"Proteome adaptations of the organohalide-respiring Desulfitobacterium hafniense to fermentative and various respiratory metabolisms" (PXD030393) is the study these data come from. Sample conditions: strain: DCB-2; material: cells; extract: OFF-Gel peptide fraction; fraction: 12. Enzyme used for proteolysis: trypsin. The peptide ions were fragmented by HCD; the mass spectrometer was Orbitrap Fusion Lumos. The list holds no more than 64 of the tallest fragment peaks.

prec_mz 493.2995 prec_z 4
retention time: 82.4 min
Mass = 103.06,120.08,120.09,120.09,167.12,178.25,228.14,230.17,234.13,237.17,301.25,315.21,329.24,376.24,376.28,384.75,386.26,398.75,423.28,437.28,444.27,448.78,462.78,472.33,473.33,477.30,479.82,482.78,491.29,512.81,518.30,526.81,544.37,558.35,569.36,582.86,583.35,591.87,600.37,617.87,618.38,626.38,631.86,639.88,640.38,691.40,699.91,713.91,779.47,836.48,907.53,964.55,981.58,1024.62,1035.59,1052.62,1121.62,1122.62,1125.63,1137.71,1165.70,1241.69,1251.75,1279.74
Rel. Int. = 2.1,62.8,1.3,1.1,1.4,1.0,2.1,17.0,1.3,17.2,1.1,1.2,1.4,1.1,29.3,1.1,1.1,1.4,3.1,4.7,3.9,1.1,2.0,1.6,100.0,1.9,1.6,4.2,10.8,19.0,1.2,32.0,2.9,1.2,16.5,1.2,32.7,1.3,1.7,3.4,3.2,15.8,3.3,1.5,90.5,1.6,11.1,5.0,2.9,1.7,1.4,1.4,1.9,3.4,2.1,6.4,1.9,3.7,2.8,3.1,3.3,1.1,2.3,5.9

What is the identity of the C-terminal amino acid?
K = lysine.

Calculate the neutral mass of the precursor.
1969.169 Da; that is (m/z − 1.00728) times 4.

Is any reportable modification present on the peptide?
Yes, report a TMT 6/10/11-plex tag on the N-terminus and a TMT 6/10/11-plex tag on K14.

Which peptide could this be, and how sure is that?
[TMT6plex]-VDRPVQGALNFAPK[TMT6plex] [99%]

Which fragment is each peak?
* 120.08 = Imm-F
* 228.14 = internal VQ
* 230.17 = intact tag
* 237.17 = y2²⁺
* 301.25 = a1
* 329.24 = b1
* 376.28 = y1
* 398.75 = b5²⁺
* 444.27 = b2
* 462.78 = b6²⁺
* 473.33 = y2
* 482.78 = b7-NH3²⁺
* 491.29 = b7²⁺
* 518.30 = b8-NH3²⁺
* 526.81 = b8²⁺
* 544.37 = y3
* 583.35 = b9²⁺
* 600.37 = b3
* 631.86 = b10-NH3²⁺
* 640.38 = b10²⁺
* 713.91 = b11²⁺
* 779.47 = b5-NH3
* 907.53 = b6-NH3
* 964.55 = b7-NH3
* 981.58 = b7
* 1024.62 = a8
* 1035.59 = b8-NH3
* 1052.62 = b8
* 1137.71 = a9
* 1165.70 = b9
* 1251.75 = a10
* 1279.74 = b10

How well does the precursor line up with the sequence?
The m/z should be 493.2951 in theory, so the error is +8.8 ppm.

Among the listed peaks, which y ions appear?
y1, y2 and y3.

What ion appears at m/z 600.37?
The annotation at m/z 600.37 is b3, which stands for the first 3 residues (VDR), charge 1+.